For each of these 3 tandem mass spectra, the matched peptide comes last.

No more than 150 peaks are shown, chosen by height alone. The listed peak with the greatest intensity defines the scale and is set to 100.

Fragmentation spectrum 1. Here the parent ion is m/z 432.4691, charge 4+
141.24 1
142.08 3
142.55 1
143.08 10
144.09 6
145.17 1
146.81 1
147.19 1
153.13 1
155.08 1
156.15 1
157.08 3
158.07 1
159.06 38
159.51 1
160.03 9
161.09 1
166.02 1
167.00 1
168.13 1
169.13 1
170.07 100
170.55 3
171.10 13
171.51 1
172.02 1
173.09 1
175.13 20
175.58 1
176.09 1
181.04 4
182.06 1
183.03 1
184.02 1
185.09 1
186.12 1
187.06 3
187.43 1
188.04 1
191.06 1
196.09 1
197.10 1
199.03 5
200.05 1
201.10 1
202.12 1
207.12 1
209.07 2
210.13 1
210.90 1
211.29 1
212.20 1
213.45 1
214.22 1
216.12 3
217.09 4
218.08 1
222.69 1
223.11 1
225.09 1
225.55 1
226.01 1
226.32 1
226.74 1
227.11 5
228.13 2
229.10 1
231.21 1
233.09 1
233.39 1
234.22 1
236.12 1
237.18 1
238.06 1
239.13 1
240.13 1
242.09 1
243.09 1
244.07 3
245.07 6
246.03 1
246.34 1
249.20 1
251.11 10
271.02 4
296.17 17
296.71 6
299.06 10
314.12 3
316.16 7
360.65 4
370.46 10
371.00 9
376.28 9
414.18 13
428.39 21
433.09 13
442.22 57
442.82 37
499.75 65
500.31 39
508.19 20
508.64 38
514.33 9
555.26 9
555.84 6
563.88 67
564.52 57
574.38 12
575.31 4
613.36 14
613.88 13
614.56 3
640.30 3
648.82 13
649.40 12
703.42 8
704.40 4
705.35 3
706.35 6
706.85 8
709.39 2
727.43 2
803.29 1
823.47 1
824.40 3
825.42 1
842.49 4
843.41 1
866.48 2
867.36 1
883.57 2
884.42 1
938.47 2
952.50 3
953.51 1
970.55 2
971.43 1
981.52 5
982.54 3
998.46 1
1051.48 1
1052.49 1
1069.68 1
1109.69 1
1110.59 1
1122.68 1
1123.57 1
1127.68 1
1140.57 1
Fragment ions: 175.13 y1 +R, 296.17 y4++ +FLR, 883.57 y6 +YE, 442.22 y6++, 499.75 y7++ +D, 563.88 y8++ +K, 376.28 y8+++, 613.36 y9++ +V, 648.82 y10++ +A, 706.35 y11++ +D, 514.33 y12+++ +E, 316.16 b2 +WE, 314.12 y2-NH3, 574.38 y4-NH3, 703.42 y5-NH3, 866.48 y6-NH3, 981.52 y7-NH3, 555.26 y8-NH3++ or y8-H2O++, 159.06 immonium W, 575.31 y4-NH3 isotope, 704.40 y5-NH3 isotope, 867.36 y6-NH3 isotope, 884.42 y6 isotope, 982.54 y7-NH3 isotope
Peptide call: WEDAVKDYEFLRR - secure, 99%

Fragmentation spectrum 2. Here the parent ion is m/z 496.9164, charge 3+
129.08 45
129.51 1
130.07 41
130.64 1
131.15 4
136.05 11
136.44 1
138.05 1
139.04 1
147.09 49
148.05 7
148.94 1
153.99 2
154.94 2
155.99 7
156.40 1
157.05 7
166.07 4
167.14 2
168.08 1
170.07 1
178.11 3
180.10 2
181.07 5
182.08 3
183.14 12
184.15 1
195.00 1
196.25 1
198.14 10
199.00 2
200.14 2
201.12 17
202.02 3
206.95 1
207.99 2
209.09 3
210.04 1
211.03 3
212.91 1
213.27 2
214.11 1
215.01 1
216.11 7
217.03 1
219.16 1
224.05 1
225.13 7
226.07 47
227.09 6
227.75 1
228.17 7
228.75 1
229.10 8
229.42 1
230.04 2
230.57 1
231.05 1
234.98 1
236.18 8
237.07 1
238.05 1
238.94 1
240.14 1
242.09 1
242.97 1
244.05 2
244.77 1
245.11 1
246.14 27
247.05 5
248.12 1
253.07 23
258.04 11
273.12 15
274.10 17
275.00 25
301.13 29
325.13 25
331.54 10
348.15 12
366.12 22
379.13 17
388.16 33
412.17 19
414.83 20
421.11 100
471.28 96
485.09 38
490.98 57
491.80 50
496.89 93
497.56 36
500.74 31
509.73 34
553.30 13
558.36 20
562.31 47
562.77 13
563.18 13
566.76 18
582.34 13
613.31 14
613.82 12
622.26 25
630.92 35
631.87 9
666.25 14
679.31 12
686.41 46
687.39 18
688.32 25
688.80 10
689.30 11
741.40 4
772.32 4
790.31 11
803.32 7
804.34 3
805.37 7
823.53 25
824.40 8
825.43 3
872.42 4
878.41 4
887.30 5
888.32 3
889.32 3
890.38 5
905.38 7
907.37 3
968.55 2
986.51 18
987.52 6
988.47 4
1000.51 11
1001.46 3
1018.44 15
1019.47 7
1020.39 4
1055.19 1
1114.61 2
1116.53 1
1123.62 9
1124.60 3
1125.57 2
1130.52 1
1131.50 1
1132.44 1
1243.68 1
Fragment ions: 147.09 y1 +K, 246.14 y2 +V, 471.28 y4 +PQ, 236.18 y4++, 686.41 y6 +SQ, 823.53 y7 +H, 412.17 y7++, 986.51 y8 +Y, 1123.62 y9 +H, 562.31 y9++, 630.92 y10++ +H, 421.11 y10+++, 688.32 y11++ +D, 229.10 b2 +LD, 366.12 b3 +H, 666.25 b5 +HY, 803.32 b6 +H, 890.38 b7 +S, 1018.44 b8 +Q, 509.73 b8++, 558.36 b9++ +P, 129.08 y1-H2O, 228.17 y2-H2O, 582.34 y5-NH3, 805.37 y7-H2O, 553.30 y9-H2O++, 679.31 y11-H2O++, 211.03 b2-H2O, 348.15 b3-H2O, 872.42 b7-H2O, 500.74 b8-H2O++, 613.31 b10-H2O++, 201.12 a2, 490.98 p-H2O+++, 136.05 immonium Y, 687.39 y6 isotope, 804.34 b6 isotope, 824.40 y7 isotope, 987.52 y8 isotope, 1019.47 b8 isotope, 1124.60 y9 isotope
Peptide call: LDHHYHSQPQVK - secure, 99%

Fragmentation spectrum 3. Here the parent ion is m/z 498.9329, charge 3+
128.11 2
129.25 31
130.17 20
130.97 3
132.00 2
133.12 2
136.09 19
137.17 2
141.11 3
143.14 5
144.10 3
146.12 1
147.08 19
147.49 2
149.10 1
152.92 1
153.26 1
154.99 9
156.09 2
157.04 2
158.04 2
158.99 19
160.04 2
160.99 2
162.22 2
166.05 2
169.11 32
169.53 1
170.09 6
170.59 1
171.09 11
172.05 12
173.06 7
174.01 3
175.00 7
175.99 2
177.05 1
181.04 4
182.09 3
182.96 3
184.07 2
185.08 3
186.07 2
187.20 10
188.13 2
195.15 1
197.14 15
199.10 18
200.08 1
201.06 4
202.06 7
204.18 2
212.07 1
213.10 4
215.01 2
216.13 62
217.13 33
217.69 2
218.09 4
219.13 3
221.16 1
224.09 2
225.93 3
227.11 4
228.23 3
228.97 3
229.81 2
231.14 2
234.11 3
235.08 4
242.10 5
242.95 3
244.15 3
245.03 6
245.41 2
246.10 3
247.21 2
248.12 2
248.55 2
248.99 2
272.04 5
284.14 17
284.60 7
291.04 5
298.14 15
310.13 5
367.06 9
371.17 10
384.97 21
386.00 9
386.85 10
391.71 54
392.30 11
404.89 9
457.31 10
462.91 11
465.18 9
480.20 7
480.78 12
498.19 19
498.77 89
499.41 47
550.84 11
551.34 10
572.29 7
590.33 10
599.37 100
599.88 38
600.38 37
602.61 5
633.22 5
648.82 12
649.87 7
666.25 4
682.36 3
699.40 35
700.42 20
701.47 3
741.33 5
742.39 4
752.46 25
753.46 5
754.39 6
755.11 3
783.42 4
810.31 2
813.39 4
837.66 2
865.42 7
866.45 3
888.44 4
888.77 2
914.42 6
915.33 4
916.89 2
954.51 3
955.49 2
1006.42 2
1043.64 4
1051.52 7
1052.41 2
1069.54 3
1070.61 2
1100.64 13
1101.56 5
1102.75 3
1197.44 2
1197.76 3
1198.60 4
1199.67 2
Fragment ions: 147.08 y1 +K, 310.13 y2 +Y, 457.31 y3 +F, 572.29 y4 +D, 813.39 y6 +LK, 914.42 y7 +T, 1100.64 y9 +GE, 550.84 y9++, 599.37 y10++ +P, 648.82 y11++ +V, 199.10 b2 +TP, 298.14 b3 +V, 590.33 y10-H2O++, 171.09 a2, 136.09 immonium Y, 1101.56 y9 isotope
Peptide call: TPVPGETLKDFYK - secure, 99%

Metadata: Sampled organism(s): Arabidopsis thaliana. Enzymatic digestion was performed using trypsin. MS instrument: Orbitrap Fusion. Fragment m/z values are accurate only to about 0.5.